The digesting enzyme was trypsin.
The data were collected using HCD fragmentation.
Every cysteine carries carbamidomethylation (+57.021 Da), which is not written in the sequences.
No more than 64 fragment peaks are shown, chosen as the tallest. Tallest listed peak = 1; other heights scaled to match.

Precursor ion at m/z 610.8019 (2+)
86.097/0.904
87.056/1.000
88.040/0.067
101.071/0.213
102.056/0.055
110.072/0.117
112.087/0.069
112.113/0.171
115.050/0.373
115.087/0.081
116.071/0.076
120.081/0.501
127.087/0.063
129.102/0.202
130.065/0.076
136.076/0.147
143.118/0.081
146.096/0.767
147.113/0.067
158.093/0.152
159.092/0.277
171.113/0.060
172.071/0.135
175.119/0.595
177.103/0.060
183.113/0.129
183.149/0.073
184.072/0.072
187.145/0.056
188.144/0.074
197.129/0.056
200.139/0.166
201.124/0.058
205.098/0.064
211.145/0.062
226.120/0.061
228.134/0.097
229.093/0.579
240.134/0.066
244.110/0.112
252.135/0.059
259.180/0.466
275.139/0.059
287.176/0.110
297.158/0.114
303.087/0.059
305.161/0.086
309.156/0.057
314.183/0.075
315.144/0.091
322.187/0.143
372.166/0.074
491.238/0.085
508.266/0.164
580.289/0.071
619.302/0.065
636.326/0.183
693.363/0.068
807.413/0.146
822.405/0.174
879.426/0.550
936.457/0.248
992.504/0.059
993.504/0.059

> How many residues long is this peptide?
Number of residues: 10.

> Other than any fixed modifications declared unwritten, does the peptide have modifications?
None.

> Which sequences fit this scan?
1. GGNLGWQWFR | 99%

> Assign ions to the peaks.
86.097 = imm. L/I | 87.056 = a2 | 101.071 = imm. Q | 112.087 = imm. R-NH3 | 115.050 = b2 | 120.081 = imm. F | 143.118 = LG-CO internal | 158.093 = y1-NH3 | 159.092 = imm. W | 171.113 = LG internal | 172.071 = GN internal | 175.119 = y1 | 200.139 = NL-CO internal | 228.134 = NL internal | 229.093 = b3 | 244.110 = GW internal | 305.161 = y2-NH3 | 315.144 = WQ internal | 322.187 = y2 | 372.166 = GWQ internal | 491.238 = y3-NH3 | 508.266 = y3 | 619.302 = y4-NH3 | 636.326 = y4 | 822.405 = y5 | 879.426 = y6 | 992.504 = y7 | 993.504 = y7 isotope